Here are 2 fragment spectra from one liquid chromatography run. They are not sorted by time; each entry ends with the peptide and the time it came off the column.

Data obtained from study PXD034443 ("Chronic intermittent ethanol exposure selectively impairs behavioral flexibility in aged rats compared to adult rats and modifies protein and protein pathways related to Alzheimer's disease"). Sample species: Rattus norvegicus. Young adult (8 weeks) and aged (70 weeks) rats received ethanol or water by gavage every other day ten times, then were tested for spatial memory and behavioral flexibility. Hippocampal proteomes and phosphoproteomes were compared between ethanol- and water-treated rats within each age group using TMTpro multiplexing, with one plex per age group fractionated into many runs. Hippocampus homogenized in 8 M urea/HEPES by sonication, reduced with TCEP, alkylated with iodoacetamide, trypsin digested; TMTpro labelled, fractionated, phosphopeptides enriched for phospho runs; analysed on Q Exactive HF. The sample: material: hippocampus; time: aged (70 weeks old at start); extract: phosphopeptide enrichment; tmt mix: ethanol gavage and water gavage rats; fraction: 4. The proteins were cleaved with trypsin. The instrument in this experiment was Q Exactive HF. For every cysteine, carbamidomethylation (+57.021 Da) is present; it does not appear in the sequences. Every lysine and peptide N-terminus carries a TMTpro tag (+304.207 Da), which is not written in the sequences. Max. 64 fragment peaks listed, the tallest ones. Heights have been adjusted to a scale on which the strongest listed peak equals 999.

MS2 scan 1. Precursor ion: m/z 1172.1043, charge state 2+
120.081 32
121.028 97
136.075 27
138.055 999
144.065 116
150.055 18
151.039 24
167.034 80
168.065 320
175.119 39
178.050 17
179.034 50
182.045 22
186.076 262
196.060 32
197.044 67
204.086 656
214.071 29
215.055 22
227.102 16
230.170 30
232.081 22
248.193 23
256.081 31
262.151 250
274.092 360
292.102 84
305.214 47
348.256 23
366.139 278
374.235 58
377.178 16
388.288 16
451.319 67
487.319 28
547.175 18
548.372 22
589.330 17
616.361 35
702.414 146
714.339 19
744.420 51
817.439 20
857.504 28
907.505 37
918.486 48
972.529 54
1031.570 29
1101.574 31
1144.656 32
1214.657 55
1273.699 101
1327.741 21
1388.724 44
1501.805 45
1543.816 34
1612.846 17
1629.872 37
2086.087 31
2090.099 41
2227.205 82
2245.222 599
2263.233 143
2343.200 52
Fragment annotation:
* 175.119 = y1
* 262.151 = y2
* 377.178 = y3
* 589.330 = y5
* 702.414 = y6
* 817.439 = y7
* 918.486 = y8
* 1031.570 = y9
* 1144.656 = y10
* 1273.699 = y11
* 1388.724 = y12
* 1501.805 = y13
* 1629.872 = y14
* 714.339 = b3
* 1612.846 = y14-17
* 487.319 = b2-98
* 616.361 = b3-98
* 744.420 = b4-98
* 857.504 = b5-98
* 972.529 = b6-98
* 1101.574 = b7-98
* 1214.657 = b8-98
* 1327.741 = b9-98
* 1543.816 = b11-98
* 2343.200 = p
* 305.214 = whole tag
Proposed peptide: S[Phospho]LEQLDELITDLVIDSR
Match confidence: 0.99
Runners-up: nothing close
RT: 119.4 min

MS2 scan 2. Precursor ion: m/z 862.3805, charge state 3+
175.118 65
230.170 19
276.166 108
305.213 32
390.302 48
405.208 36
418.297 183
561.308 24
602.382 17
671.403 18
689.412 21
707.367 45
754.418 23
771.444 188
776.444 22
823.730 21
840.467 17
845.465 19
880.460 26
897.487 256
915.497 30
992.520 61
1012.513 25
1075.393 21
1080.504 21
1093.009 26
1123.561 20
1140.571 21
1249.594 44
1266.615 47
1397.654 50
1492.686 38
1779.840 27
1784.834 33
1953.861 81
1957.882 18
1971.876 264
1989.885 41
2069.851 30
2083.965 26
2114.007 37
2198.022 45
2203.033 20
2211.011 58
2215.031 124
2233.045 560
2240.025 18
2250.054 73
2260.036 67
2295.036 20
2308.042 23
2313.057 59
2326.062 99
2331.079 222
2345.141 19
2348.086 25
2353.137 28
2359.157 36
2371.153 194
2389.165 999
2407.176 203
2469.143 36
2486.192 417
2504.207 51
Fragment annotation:
* 175.118 = y1
* 276.166 = y2
* 405.208 = y3
* 561.308 = y4
* 771.444 = y6
* 418.297 = b1
* 602.382 = b3
* 689.412 = b4
* 776.444 = b5
* 992.520 = b7
* 1123.561 = b8
* 754.418 = y6-17
* 840.467 = y7-98
* 897.487 = y8-98
* 1012.513 = y9-98
* 1140.571 = y10-98
* 2069.851 = y19-98
* 671.403 = b4-18
* 845.465 = b6-18
* 1249.594 = b10-98
* 1492.686 = b12-98
* 390.302 = a1
* 305.213 = whole tag
Proposed peptide: LPSSSSEMGS[Phospho]QDGS[Phospho]PLRETR
Match confidence: 0.98
Runners-up: nothing close
RT: 77.7 min